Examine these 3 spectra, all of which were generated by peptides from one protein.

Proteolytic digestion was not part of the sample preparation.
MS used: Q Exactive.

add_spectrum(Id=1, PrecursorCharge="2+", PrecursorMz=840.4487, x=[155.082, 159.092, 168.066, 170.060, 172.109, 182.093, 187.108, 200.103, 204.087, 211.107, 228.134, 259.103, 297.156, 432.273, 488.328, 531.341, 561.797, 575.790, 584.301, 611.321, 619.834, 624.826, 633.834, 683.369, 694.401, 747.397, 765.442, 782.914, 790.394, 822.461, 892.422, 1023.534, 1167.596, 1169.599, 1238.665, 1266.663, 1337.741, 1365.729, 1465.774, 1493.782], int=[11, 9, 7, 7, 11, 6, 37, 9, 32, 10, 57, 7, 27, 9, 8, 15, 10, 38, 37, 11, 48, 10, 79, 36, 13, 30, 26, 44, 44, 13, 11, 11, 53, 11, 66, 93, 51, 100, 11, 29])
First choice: RKFVYAGSNSGVVQAP, 99%
Peak identities: 172.109 [internal QA-CO], 187.108 [y2], 200.103 [internal QA], 228.134 [internal VQ], 259.103 [internal GSN], 297.156 [y3-H2O], 432.273 [b3], 531.341 [b4], 575.790 [b11-NH3++], 584.301 [b11++], 624.826 [b12-H2O++], 633.834 [b12++], 683.369 [b13++], 694.401 [b5], 747.397 [b14++], 765.442 [b6], 782.914 [b15++], 822.461 [b7], 1023.534 [b9], 1167.596 [b11], 1238.665 [a12], 1266.663 [b12], 1337.741 [a13], 1365.729 [b13], 1493.782 [b14]

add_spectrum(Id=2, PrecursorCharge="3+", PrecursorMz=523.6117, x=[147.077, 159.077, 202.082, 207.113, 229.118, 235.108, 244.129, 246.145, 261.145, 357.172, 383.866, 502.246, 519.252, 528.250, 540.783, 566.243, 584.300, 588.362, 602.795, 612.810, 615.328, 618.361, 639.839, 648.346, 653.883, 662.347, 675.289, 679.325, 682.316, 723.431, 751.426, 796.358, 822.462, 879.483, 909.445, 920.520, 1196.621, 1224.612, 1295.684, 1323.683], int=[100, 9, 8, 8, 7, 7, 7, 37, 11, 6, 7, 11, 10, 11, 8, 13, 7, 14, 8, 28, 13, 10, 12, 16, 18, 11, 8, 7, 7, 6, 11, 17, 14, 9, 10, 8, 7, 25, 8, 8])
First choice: GRKFVYAGSNSGVVQ, 99%
Peak identities: 147.077 [y1], 202.082 [internal SN], 207.113 [internal YA-CO], 229.118 [y2-NH3], 235.108 [internal YA], 244.129 [internal SGV], 246.145 [y2], 540.783 [b10++], 584.300 [b11++], 588.362 [b5], 612.810 [b12++], 662.347 [b13++], 723.431 [a6], 751.426 [b6], 822.462 [b7], 879.483 [b8], 1196.621 [a12], 1224.612 [b12], 1295.684 [a13], 1323.683 [b13]

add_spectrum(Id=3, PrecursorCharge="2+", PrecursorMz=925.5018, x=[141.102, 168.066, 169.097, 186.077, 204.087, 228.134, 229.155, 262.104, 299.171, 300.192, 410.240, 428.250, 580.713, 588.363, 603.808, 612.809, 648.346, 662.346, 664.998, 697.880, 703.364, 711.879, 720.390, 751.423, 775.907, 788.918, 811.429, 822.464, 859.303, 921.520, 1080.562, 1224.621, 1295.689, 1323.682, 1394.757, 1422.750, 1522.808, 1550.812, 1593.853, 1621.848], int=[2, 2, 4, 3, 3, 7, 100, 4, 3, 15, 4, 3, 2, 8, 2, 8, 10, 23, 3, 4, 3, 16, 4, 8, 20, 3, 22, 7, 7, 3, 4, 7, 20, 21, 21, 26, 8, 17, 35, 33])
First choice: GRKFVYAGSNSGVVQAPL, 99%
Peak identities: 141.102 [internal AP-CO], 169.097 [internal AP], 228.134 [internal VQ], 229.155 [y2], 299.171 [internal VQA], 300.192 [y3], 410.240 [y4-H2O], 428.250 [y4], 588.363 [b5], 603.808 [b12-H2O++], 612.809 [b12++], 662.346 [b13++], 703.364 [b14-NH3++], 711.879 [b14++], 751.423 [b6], 775.907 [b15++], 811.429 [b16++], 822.464 [b7], 1080.562 [b10], 1224.621 [b12], 1295.689 [a13], 1323.682 [b13], 1394.757 [a14], 1422.750 [b14], 1522.808 [a15], 1550.812 [b15], 1593.853 [a16], 1621.848 [b16]

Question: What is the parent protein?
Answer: Semaphorin-4D (Sema4d, O09126, Mus musculus).

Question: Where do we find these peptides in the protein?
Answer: GRKFVYAGSNSGVVQ (483-497), GRKFVYAGSNSGVVQAPL (483-500), RKFVYAGSNSGVVQAP (484-499).

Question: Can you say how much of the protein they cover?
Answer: Covered: 18 of 861 residues = 2%.